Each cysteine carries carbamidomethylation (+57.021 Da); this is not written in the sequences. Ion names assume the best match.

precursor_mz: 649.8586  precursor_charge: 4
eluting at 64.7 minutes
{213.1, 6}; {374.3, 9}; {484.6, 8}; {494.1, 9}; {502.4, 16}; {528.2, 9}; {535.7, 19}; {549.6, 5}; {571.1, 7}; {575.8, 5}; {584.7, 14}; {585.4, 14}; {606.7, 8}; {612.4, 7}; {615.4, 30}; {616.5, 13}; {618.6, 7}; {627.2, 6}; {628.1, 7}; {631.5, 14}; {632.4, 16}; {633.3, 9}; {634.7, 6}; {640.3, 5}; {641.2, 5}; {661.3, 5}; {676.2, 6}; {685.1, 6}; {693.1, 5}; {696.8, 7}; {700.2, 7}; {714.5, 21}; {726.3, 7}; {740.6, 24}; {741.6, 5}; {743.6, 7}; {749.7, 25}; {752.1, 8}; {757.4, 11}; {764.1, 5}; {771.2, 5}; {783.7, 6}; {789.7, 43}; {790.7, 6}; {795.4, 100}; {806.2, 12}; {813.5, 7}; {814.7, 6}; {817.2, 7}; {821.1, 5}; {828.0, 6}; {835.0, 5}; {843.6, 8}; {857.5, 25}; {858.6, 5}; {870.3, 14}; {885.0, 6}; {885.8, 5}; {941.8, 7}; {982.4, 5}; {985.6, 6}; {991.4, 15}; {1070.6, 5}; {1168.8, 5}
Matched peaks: 374.3 (y3) | 502.4 (y4) | 615.4 (y5) | 743.6 (y6) | 857.5 (y7) | 985.6 (y8) | 714.5 (y12++) | 771.2 (y13++) | 835.0 (y14++) | 795.4 (y21+++) | 213.1 (b2) | 584.7 (b11++) | 685.1 (b13++) | 749.7 (b14++) | 806.2 (b15++) | 870.3 (b16++) | 991.4 (b18++) | 632.4 (b12-H2O++) | 740.6 (b14-H2O++) | 616.5 (y5 13C) | 858.6 (y7 13C)
Putative IDs:
* LVLSKEGAEQIISEIQNQLQNLK via the M+1 peak - 95%
PTMs: none | Chemical formula: C113H195N31O38 | Calculated mass: 2594.4279 Da | Intensity explained: 52% | Bonds covered: 12 of 22 | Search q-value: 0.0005

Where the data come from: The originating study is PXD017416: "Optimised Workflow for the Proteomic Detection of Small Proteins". The sample originates from Bacillus subtilis subsp. subtilis str. 168. Recorded for this sample: strain: 168 trp+; material: cells (intracellular proteins); extract: Arg-C digest; method: LTQ Orbitrap Elite, CID. Fragmentation: CID. MS2 resolution: low (0.5 m/z tolerance).